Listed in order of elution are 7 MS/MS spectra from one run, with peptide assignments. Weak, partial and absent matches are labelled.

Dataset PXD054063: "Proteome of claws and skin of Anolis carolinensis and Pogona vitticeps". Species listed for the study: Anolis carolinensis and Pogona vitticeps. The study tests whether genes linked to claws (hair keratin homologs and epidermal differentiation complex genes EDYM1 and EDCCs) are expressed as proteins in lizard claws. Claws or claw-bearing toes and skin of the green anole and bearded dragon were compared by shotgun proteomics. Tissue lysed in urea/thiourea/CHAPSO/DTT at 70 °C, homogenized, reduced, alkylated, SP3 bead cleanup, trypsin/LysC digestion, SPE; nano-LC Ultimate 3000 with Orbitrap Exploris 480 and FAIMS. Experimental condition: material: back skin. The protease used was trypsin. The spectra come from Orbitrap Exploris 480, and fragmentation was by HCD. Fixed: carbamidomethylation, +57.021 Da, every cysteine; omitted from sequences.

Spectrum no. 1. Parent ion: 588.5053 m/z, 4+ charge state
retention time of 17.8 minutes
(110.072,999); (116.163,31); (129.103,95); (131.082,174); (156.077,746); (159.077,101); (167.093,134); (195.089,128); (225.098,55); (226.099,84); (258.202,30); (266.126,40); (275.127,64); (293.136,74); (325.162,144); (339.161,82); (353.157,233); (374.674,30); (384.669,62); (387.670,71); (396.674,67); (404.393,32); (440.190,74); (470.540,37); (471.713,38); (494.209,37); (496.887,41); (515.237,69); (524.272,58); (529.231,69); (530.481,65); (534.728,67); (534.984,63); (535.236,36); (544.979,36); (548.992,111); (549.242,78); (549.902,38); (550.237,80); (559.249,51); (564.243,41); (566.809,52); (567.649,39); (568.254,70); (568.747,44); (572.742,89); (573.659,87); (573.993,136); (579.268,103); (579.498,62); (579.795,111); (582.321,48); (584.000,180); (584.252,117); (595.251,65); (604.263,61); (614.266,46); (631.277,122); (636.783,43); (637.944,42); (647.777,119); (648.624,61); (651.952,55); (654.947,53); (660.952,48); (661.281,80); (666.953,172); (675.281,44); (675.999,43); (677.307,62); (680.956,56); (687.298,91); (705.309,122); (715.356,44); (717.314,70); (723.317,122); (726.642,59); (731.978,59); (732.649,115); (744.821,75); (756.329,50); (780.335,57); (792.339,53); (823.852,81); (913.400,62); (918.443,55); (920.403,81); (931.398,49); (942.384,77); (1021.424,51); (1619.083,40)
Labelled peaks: y1 (156.077); y2 (293.136); y6 (631.277); y7²⁺ (384.669); y9 (942.384); y11²⁺ (568.747); y12²⁺ (604.263); y13²⁺ (647.777); y15²⁺ (744.821); y15³⁺ (496.887); y16²⁺ (780.335); y17²⁺ (823.852); y18³⁺ (595.251); y19³⁺ (614.266); y20³⁺ (637.944); y21³⁺ (666.953); y23⁴⁺ (548.992); b2 (159.077); b4 (353.157); b5 (440.190); b7 (568.254); b8 (705.309); b9 (792.339); b9²⁺ (396.674); b11 (920.403); b12²⁺ (529.231); b13²⁺ (572.742); b15²⁺ (636.783); b16³⁺ (470.540); b24³⁺ (732.649); y2-H2O (275.127); b7-H2O (550.237); b8-H2O (687.298); b9-H2O²⁺ (387.670); a2 (131.082); a4 (325.162); p-H2O⁴⁺ (584.000); p-NH3⁴⁺ (584.252); internal-GH-CO (167.093); internal-GH (195.089); internal-HS (225.098); internal-AGH (266.126); immonium H (110.072); y23⁴⁺ M+1 (549.242)
Matches:
  SAGHSAGHSAGHSAGHSSHGGHSHH (99%)
Elemental formula: C93H131N41O33; Protein: Keratin, type I cytoskeletal 19-like (LOC110074873, A0A6J0SXW5)

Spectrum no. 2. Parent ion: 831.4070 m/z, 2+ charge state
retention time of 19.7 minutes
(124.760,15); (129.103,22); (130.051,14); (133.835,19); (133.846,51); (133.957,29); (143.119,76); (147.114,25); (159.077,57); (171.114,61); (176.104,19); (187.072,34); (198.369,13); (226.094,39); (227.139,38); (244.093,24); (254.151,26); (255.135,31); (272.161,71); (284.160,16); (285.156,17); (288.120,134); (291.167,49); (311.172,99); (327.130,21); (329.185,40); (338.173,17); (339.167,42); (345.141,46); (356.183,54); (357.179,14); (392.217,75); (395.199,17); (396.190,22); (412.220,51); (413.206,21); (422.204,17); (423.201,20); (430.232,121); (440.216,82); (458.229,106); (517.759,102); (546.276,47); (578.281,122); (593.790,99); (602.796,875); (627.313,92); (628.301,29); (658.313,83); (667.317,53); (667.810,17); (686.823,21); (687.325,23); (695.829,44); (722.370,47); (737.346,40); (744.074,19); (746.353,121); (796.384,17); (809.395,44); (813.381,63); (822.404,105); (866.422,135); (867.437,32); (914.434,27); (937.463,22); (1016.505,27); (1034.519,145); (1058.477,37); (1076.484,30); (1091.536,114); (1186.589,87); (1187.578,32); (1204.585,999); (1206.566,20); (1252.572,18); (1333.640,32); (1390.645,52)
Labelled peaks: none made
Matches: no reliable match

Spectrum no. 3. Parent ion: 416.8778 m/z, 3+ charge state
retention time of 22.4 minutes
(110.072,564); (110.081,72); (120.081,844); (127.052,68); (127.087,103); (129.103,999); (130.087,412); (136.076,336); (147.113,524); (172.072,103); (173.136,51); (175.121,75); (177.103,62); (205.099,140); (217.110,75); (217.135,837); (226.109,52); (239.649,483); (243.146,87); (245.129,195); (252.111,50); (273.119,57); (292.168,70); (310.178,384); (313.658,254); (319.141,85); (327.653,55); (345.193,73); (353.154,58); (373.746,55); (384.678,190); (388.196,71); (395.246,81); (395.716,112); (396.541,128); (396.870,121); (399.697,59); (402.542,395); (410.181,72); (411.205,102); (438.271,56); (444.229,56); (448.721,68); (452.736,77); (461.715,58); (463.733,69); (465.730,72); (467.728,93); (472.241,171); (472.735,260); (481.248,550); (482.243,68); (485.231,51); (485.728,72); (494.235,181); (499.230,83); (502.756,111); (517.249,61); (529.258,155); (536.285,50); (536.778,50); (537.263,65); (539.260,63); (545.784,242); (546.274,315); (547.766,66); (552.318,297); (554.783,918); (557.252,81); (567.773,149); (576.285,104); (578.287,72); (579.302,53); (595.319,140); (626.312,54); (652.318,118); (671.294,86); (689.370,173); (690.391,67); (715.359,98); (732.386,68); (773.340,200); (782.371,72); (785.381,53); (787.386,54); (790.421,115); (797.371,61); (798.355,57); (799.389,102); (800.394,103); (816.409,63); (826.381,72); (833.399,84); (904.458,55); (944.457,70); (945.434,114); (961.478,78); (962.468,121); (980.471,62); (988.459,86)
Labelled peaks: none made
Matches: unidentified

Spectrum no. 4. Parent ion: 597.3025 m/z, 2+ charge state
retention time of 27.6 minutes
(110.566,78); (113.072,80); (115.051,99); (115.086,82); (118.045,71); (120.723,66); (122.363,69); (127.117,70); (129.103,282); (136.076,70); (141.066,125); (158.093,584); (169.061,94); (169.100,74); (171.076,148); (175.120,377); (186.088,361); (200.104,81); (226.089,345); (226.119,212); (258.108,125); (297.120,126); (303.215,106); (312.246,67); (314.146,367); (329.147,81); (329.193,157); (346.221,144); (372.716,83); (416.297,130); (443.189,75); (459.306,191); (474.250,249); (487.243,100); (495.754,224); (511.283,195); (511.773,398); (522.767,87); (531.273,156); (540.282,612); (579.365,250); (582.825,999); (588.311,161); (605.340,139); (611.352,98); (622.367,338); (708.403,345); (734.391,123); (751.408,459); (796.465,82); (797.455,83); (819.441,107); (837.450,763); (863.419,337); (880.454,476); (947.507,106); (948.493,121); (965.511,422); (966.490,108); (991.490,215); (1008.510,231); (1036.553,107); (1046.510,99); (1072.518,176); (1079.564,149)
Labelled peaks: y1 (175.120); y2 (346.221); y3 (459.306); y4 (622.367); y5 (751.408); y6 (880.454); y7 (1008.510); y8 (1079.564); y8²⁺ (540.282); b2 (186.088); b3 (314.146); b4 (443.189); y2-NH3 (329.193); y4-NH3 (605.340); y5-NH3 (734.391); y6-NH3 (863.419); y7-NH3 (991.490); y7-H2O²⁺ (495.754); y8-H2O²⁺ (531.273); b2-NH3 (169.061); b3-NH3 (297.120); a2 (158.093); internal-AQ (200.104); internal-QE (258.108); internal-AQE (329.147); immonium Y (136.076)
Matches:
  NAQEEYIK[Carbamyl]R (85%)
  something unlisted (15%)
Elemental formula: C50H80N16O18

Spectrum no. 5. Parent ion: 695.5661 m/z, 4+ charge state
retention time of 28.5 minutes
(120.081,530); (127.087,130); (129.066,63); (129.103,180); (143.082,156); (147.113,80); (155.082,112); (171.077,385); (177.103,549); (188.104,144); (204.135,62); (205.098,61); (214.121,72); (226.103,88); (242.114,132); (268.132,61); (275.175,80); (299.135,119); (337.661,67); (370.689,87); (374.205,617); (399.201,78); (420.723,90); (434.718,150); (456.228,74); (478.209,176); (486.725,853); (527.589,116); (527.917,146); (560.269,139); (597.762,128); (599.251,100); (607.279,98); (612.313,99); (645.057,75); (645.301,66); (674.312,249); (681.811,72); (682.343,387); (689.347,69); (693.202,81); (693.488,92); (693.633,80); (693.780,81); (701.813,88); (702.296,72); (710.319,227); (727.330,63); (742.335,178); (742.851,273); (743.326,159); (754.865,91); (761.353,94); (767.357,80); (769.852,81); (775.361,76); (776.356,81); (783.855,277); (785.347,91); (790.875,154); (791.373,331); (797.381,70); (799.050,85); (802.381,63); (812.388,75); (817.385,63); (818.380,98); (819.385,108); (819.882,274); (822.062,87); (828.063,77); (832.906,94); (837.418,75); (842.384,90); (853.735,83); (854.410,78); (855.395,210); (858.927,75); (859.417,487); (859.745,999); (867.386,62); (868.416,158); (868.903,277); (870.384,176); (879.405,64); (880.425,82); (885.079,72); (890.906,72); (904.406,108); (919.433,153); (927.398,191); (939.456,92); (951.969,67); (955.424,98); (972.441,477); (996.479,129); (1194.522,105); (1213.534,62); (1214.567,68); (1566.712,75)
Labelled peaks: y1 (147.113); y2 (204.135); y4 (374.205); y6 (560.269); y7 (674.312); y7²⁺ (337.661); y8 (802.381); y10 (972.441); y10²⁺ (486.725); y13 (1213.534); y13²⁺ (607.279); b9 (870.384); b10 (927.398); b13 (1194.522); b13²⁺ (597.762); b15²⁺ (681.811); b16²⁺ (710.319); b17 (1566.712); b17²⁺ (783.855); b20²⁺ (904.406); y1-H2O (129.103); y8-NH3 (785.347); y10-NH3²⁺ (478.209); b16-NH3²⁺ (701.813); a9 (842.384); internal-P[Oxidation]GA (242.114); internal-GPP[Oxidation] (268.132); internal-P[Oxidation]GQ (299.135); immonium F (120.081)
Matches:
  GGP[Oxidation]GDRGEQGPP[Oxidation]GPAGFP[Oxidation]GAP[Oxidation]GQNGEP[Oxidation]GGK (35%)
  something unlisted (65%)

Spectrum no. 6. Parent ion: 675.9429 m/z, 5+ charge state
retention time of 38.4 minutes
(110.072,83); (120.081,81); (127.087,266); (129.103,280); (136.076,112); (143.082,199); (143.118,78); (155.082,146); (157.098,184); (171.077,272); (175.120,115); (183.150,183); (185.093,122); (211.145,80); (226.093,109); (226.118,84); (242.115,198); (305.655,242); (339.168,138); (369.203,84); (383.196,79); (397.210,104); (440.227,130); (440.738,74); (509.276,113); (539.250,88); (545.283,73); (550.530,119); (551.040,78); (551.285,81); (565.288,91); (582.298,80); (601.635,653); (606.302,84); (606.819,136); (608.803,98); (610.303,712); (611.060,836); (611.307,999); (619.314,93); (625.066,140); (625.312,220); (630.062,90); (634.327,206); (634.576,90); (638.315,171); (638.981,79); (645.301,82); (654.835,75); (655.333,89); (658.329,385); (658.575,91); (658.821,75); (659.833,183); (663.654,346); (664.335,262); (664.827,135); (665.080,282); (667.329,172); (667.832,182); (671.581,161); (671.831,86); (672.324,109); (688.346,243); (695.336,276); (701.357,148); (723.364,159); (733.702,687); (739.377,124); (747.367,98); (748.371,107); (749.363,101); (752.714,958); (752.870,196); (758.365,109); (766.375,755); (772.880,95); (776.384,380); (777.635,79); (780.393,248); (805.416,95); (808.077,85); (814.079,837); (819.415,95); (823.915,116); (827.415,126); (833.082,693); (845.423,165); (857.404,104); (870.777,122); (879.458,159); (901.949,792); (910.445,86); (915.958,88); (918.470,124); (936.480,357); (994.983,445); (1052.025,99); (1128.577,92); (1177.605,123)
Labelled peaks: y1 (175.120); y3 (369.203); y6 (610.303); y6²⁺ (305.655); y12²⁺ (611.307); y13²⁺ (659.833); y13³⁺ (440.227); y14²⁺ (688.346); y15²⁺ (752.870); y17²⁺ (845.423); y18²⁺ (901.949); y18³⁺ (601.635); y20²⁺ (994.983); y20³⁺ (663.654); y21³⁺ (701.357); y22³⁺ (733.702); y23²⁺ (1128.577); y23³⁺ (752.714); y24³⁺ (776.384); y25³⁺ (814.079); y26³⁺ (833.082); y27³⁺ (870.777); b2 (157.098); b4 (383.196); b7 (638.315); b8 (695.336); b9 (766.375); b10 (879.458); b11 (936.480); b14 (1177.605); b9-H2O (748.371); b11-H2O (918.470); a2 (129.103); internal-GP-CO (127.087); internal-GP[Oxidation]-CO (143.082); internal-GP (155.082); internal-GP[Oxidation] (171.077); internal-PI-CO (183.150); internal-P[Oxidation]A (185.093); internal-PI (211.145); internal-AGP (226.118); internal-GP[Oxidation]A (242.115); internal-P[Oxidation]AGP (339.168); internal-PIGE (397.210); internal-P[Oxidation]AGPIG (509.276); internal-P[Oxidation]P[Oxidation]GPTG (539.250); immonium H (110.072)
Matches:
  VGP[Oxidation]P[Oxidation]GPTGALGP[Oxidation]AGPIGEP[Oxidation]GKEGPP[Oxidation]GLRGDP[Oxidation]GAHGR (30%)
  VGPP[Oxidation]GP[Oxidation]TGALGP[Oxidation]AGPIGEP[Oxidation]GKEGPP[Oxidation]GLRGDP[Oxidation]GAHGR (25%)
  VGP[Oxidation]P[Oxidation]GPTGALGPAGP[Oxidation]IGEP[Oxidation]GKEGPP[Oxidation]GLRGDP[Oxidation]GAHGR (15%)
  something unlisted (30%)

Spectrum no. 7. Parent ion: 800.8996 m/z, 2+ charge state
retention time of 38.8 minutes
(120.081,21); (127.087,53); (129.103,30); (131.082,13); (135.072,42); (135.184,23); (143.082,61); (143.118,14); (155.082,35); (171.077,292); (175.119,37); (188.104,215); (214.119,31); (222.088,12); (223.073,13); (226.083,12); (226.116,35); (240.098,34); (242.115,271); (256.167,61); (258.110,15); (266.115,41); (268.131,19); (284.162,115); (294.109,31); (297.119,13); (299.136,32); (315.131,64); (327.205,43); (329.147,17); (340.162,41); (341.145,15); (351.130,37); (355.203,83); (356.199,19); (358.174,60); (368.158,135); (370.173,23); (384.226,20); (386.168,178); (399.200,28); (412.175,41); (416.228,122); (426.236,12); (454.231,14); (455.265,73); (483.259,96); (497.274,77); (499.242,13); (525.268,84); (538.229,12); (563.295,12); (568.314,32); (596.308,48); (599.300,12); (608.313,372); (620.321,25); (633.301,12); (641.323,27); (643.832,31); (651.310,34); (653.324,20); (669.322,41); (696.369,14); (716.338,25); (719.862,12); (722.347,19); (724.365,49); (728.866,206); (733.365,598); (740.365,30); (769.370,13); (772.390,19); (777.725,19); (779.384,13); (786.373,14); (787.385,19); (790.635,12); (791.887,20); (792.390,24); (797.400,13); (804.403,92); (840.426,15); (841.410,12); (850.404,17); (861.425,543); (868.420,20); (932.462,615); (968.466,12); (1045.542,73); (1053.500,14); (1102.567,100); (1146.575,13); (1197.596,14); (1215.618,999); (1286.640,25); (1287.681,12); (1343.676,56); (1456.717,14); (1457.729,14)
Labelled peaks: y1 (175.119); y4 (416.228); y5 (563.295); y6 (620.321); y7 (733.365); y8 (804.403); y9 (861.425); y10 (932.462); y11 (1045.542); y12 (1102.567); y13 (1215.618); y13²⁺ (608.313); y14²⁺ (643.832); y15 (1343.676); y16 (1456.717); y16²⁺ (728.866); y17²⁺ (772.390); b3 (258.110); b4 (315.131); b5 (386.168); b8 (669.322); b9 (740.365); b11 (868.420); y4-NH3 (399.200); y7-NH3 (716.338); b3-H2O (240.098); b4-H2O (297.119); b5-H2O (368.158); b7-H2O (538.229); b8-H2O (651.310); b9-H2O (722.347); b11-H2O (850.404); a5 (358.174); a11 (840.426); p-H2O²⁺ (791.887); internal-P[Oxidation]G-CO (143.082); internal-P[Oxidation]G (171.077); internal-P[Oxidation]GA (242.115); internal-P[Oxidation]GI (284.162); internal-GAP[Oxidation]G (299.136); internal-SP[Oxidation]GA (329.147); internal-P[Oxidation]GIAGA (483.259); internal-P[Oxidation]GAP[Oxidation]GI (525.268); immonium F (120.081); p-H2O²⁺ M+1 (792.390); y16 M+1 (1457.729)
Matches:
  GSP[Oxidation]GAP[Oxidation]GIAGAP[Oxidation]GFP[Oxidation]GAR (40%)
  something unlisted (60%)